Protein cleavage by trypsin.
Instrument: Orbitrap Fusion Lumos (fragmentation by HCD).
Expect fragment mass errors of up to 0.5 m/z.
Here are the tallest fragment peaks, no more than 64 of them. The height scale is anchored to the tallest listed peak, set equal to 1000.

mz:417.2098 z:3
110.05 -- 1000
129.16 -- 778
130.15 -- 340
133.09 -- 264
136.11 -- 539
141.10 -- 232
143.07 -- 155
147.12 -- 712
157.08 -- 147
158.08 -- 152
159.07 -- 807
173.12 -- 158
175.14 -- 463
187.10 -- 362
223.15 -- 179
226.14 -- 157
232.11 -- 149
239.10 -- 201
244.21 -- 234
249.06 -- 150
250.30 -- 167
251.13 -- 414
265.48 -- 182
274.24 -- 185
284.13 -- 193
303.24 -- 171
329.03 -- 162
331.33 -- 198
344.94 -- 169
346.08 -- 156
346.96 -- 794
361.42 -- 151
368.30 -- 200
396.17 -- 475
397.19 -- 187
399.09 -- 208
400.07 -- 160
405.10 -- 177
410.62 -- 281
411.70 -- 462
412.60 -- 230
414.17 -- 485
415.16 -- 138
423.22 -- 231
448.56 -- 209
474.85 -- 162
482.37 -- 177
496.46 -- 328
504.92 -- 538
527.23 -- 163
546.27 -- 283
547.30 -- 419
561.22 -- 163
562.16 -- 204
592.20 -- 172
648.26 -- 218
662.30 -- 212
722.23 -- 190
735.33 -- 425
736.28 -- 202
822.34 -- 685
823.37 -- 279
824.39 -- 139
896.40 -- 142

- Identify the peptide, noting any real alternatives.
  AGLWSSSEEKR (99%)

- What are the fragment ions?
  129.16 b2
157.08 y1-H2O
158.08 y1-NH3
159.07 imm W
175.14 y1
303.24 y2
368.30 y6^2+
504.92 y8^2+
561.22 y4
648.26 y5
735.33 y6
736.28 y6 13C
822.34 y7
823.37 y7 13C